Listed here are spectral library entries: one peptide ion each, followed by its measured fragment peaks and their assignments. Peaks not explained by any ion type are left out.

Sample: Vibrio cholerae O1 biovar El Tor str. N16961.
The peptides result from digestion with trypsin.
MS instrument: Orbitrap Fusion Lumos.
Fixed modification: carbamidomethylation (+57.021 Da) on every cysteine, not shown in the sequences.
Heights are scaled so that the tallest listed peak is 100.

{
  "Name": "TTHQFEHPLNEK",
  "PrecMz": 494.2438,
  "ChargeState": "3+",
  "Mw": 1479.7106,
  "moz": [102.055, 110.072, 129.103, 130.086, 147.113, 175.106, 185.092, 203.103, 239.114, 266.124, 300.672, 322.148, 325.189, 369.201, 390.199, 426.879, 441.199, 454.230, 460.565, 468.218, 488.241, 503.290, 542.234, 562.286, 562.775, 583.311, 600.336, 615.286, 631.305, 639.818, 744.334],
  "intensity": [12, 100, 66, 38, 25, 22, 9, 39, 11, 14, 65, 10, 13, 12, 21, 56, 9, 18, 13, 10, 12, 11, 19, 9, 29, 11, 94, 10, 10, 38, 22],
  "ion": ["imm E", "imm H", "y1-H2O", "y1-NH3", "y1", "a2", "b2-H2O", "b2", "internal TH", "internal HQ", "y5^2+", "b3-H2O", "internal PLN", "y6^2+", "y3", "y10^3+", "b7^2+", "internal PLNE", "y11^3+", "b4", "precursor-H2O^3+", "y4", "internal HQFE", "y9-H2O^2+", "y9-NH3^2+", "y5-NH3", "y5", "b5", "y10-NH3^2+", "y10^2+", "b6"]
}
ID confidence: very high, 99%